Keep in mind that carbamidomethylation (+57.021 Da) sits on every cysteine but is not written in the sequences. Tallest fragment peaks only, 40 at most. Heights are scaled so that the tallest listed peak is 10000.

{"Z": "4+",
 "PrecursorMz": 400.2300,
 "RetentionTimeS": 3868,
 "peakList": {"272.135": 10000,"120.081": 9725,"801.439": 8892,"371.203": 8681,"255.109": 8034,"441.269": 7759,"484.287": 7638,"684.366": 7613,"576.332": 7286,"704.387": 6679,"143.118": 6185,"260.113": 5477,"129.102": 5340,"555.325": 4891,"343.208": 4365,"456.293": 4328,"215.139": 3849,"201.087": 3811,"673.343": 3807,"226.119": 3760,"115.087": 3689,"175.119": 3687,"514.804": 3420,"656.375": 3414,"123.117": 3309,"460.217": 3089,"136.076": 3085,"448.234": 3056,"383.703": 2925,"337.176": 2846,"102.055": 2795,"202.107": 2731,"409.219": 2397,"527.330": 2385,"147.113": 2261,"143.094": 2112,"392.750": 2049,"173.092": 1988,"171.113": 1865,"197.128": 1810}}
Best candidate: DRVLAELPQCLRK, 90%
Elemental formula: C68H120N22O20S
Error: +8.7 ppm
From protein: Ras-related protein Rab-34 (RAB34, Q9BZG1)
Protein positions: 10-22
Protein's organism: Homo sapiens
Order not fixed by the main ion series: D1-R2, C10-R12
Ion assignments:
272.14 → b2
801.44 → y6
371.20 → b3
255.11 → b2-NH3
484.29 → b4
684.37 → b6
576.33 → y4
704.39 → y5
129.10 → y1-H2O
555.33 → b5
343.21 → a3
456.29 → a4
201.09 → internal-AE
226.12 → internal-PQ
656.38 → a6
102.06 → E immonium
527.33 → a5
147.11 → y1
173.09 → internal-AE-CO

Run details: Source species: Homo sapiens. Sample details: material: primary fibroblasts; treatment: untreated control; extract: cytoplasmic fraction; method: LC-MS/MS data-dependent, Q Exactive, label-free. Proteolysis: trypsin. The experiment used HCD for fragmentation.